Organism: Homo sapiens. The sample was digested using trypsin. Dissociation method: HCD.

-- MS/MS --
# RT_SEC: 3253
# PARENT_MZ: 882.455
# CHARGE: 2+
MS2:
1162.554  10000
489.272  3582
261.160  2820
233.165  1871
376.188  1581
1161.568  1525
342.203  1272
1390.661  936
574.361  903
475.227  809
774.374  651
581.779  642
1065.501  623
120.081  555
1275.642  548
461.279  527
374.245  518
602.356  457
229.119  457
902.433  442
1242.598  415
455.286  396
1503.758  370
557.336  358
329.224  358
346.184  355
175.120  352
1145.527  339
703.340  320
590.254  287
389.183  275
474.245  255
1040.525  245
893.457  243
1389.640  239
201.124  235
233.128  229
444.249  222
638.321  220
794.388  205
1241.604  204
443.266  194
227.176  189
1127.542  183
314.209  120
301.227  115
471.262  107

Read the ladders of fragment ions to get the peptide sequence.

At charge 2+, a precursor m/z of 882.455 gives a neutral mass of 1762.895 Da.

y ladder (C-terminus first), start = water + proton (19.018):
y1 175.120: +156.102 = R
y3 346.184: +171.064 = a gap, perhaps G + N
y4 475.227: +129.043 = perhaps E
y5 590.254: +115.027 = D
y6 703.340: +113.086 = L/I
y7 774.374: +71.034 = A
y8 902.433: +128.059 = Q
y9 1065.501: +163.068 = Y
y10 1162.554: +97.053 = P
y11 1275.642: +113.088 = L/I
y12 1390.661: +115.019 = D
y13 1503.758: +113.097 = L/I
Between the last y ion and the whole peptide (MH+): 260.14 = a gap, perhaps F + L/I

b ions: N-terminus first, starting mass one proton (1.007):
b2 261.160: +260.153 = a gap, perhaps F + L/I
b3 374.245: +113.085 = L/I
b4 489.272: +115.027 = D
b5 602.356: +113.084 = L/I

Reading, N- to C-terminus: <260.153>LDLPYQALD<129.043><171.064>R (unresolved stretches are given as masses). Leu and Ile weigh the same, so both are written L.

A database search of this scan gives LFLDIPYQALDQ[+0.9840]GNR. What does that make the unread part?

260.153 = LF (calculated 260.152)
129.043 = Q[+0.9840] (calculated 129.043)
171.064 = GN (calculated 171.064)
Whole peptide: calculated 1762.889 Da, measured 1762.895.

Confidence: high
Explained peaks: [(120.081, "immonium F"), (175.120, "y1"), (201.124, "LD-CO internal"), (229.119, "LD internal"), (233.165, "a2"), (261.160, "b2"), (342.203, "LDI internal"), (346.184, "y3"), (374.245, "b3"), (376.188, "FLD internal"), (389.183, "PYQ internal"), (461.279, "a4"), (471.262, "b4-H2O"), (475.227, "y4"), (489.272, "b4"), (574.361, "a5"), (581.779, "y10^2"), (590.254, "y5"), (602.356, "b5"), (638.321, "y11^2"), (703.340, "y6"), (774.374, "y7"), (902.433, "y8"), (1065.501, "y9"), (1145.527, "y10-NH3"), (1162.554, "y10"), (1275.642, "y11"), (1390.661, "y12"), (1503.758, "y13")]